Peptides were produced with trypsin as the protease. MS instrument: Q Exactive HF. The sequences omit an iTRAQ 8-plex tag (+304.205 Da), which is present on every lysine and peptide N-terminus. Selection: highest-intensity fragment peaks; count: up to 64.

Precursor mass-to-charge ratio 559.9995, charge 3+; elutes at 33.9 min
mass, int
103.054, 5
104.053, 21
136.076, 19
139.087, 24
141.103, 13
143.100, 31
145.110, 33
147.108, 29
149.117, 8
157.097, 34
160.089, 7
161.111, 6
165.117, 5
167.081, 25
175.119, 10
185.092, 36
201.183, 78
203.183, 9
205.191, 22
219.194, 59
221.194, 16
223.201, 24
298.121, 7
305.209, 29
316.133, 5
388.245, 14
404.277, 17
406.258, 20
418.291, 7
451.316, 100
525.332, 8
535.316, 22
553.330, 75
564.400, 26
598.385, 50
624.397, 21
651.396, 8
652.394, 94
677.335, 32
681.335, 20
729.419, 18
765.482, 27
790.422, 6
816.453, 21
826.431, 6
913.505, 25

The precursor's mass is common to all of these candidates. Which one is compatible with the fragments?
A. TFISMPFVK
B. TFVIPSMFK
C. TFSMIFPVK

Best fit: B
The b and y ions that match come to 3 for A, 9 for B and 3 for C.

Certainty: 0.99
Explained peaks: 451.316: y(1); 652.394: b(3); 553.330: b(2); 598.385: y(2); 185.092: internal PS; 157.097: internal PS-CO; 305.209: cleaved tag; 765.482: b(4); 167.081: internal PS-H2O; 913.505: y(5); 535.316: b(2)-H2O; 104.053: immonium M; 624.397: a(3); 816.453: y(4); 406.258: b(1); 729.419: y(3); 525.332: a(2); 298.121: internal PSM-H2O; 316.133: internal PSM